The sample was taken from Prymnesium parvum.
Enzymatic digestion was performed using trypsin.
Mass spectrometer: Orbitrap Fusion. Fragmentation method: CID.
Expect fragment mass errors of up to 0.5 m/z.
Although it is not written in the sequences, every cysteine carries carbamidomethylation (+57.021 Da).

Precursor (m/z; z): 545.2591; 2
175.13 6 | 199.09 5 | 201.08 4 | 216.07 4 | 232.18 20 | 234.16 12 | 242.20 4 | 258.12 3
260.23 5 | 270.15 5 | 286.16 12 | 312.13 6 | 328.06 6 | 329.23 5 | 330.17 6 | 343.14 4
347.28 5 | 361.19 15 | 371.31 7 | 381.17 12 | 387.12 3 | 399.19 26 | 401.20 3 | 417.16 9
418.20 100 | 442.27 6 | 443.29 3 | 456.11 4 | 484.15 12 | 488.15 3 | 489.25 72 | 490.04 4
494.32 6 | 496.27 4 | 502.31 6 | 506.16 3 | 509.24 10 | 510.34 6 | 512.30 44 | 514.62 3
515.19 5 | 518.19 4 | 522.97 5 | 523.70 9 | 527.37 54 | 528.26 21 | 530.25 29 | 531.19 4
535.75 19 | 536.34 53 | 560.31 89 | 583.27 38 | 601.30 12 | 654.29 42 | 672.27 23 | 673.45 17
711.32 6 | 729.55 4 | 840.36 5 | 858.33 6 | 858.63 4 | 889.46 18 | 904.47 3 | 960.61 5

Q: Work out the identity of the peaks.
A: 175.13 (y(1)); 232.18 (y(2)); 361.19 (y(3)); 418.20 (y(4)); 489.25 (y(5)); 560.31 (y(6)); 889.46 (y(9)); 960.61 (y(10)); 201.08 (b(2)); 417.16 (b(4)); 530.25 (b(5)); 601.30 (b(6)); 672.27 (b(7)); 858.33 (b(9)); 343.14 (y(3)-H2O); 401.20 (y(4)-NH3); 270.15 (b(3)-H2O); 399.19 (b(4)-H2O); 512.30 (b(5)-H2O); 583.27 (b(6)-H2O); 654.29 (b(7)-H2O); 711.32 (b(8)-H2O); 840.36 (b(9)-H2O); 260.23 (a(3)); 536.34 (precursor-H2O 2+); 531.19 (b(5) iso1)

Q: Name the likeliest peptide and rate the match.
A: EASEIAAGEGR
Estimated confidence: 0.99

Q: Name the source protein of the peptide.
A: Inositol 1,4,5-trisphosphate receptor (AB1Y20_010572, A0AB34IS99), residues 119 to 129.